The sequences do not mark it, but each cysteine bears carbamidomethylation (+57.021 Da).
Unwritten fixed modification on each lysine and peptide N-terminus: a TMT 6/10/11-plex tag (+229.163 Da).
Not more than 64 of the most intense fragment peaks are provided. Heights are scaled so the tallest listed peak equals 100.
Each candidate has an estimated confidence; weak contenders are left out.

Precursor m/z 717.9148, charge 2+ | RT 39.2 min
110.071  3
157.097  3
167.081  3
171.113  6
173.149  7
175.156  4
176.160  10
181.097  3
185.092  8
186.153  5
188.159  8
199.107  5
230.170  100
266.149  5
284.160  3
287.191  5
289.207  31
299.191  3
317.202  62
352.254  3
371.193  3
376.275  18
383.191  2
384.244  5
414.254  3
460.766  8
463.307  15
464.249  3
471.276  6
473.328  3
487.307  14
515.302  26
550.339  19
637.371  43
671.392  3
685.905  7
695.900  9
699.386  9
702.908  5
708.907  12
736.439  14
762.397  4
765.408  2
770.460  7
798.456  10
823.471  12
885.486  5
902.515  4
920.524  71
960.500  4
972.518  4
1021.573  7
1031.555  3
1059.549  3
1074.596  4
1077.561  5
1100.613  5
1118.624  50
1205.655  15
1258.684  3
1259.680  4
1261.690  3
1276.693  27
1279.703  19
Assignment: SPTPSVSSSK (almost certain)
Formula: C56[13C]8H109N13[15N]2O21; Monoisotopic mass: 1433.8132 Da; Error: +1.3 ppm; Share of listed intensity explained: 77%; Bonds covered: 9 of 9; Observed mass: 1433.815 Da
What each peak is: 230.170 (whole tag); 920.524 (y7); 317.202 (b1); 1118.624 (y9); 637.371 (y4); 289.207 (a1); 515.302 (b3); 550.339 (y3); 376.275 (y1); 463.307 (y2); 487.307 (a3); 736.439 (y5); 708.907 (p-H2O++); 823.471 (y6); 798.456 (b6); 699.386 (b5); 185.092 (int PS); 460.766 (y7++); 770.460 (a6); 1021.573 (y8); 171.113 (int PT-CO); 885.486 (b7); 1100.613 (y9-H2O); 266.149 (int PSV-H2O); 199.107 (int PT); 902.515 (y7-H2O); 972.518 (b8); 157.097 (int PS-CO); 1059.549 (b9); 1031.555 (a9); 167.081 (int PS-H2O); 284.160 (int PSV); 671.392 (a5); 371.193 (int PSVS); 181.097 (int PT-H2O); 414.254 (b2); 383.191 (int PTPS)

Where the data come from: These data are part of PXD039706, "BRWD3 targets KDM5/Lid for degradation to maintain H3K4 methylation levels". Material from Drosophila melanogaster was analysed. Proteins were proteolysed with trypsin. The mass spectrometer used was Orbitrap Fusion, with HCD as the fragmentation method.